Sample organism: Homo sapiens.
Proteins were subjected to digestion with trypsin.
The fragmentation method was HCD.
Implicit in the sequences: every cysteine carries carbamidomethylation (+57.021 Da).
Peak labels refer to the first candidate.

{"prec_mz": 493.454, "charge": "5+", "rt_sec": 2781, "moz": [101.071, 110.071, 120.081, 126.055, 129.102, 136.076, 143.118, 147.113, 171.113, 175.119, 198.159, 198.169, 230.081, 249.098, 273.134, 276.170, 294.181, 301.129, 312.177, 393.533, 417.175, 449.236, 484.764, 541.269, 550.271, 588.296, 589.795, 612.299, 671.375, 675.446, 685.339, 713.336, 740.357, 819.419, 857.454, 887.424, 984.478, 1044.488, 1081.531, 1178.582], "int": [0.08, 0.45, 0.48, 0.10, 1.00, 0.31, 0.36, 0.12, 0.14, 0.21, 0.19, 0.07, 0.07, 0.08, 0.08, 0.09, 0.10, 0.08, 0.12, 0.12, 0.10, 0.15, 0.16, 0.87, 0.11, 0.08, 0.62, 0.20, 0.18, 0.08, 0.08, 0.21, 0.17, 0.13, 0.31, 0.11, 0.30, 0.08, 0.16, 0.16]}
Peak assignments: 541.269 = y8++; 589.795 = y9++; 120.081 = F immonium; 110.071 = H immonium; 143.118 = a2; 136.076 = Y immonium; 984.478 = y7; 175.119 = y1; 612.299 = y4; 740.357 = y5; 1178.582 = y9; 1081.531 = y8; 449.236 = y3; 171.113 = b2; 819.419 = y13++; 312.177 = y2; 393.533 = y9+++; 887.424 = y6; 276.170 = internal FK; 101.071 = Q immonium; 301.129 = internal HY; 273.134 = internal HY-CO
Rank 1: LGLNQHYPSFKPPPFQYHHR (confidence 0.99)
Modified residues: none
Chemical formula: C117H163N33O27
Monoisotopic mass: 2462.2396 Da
Intensity explained: 63%
Backbone bonds with an ion: 11 of 19
Source protein: PR domain zinc finger protein 2 (PRDM2, Q13029)
Residues: 1289-1308
Neutral mass: 2462.234 Da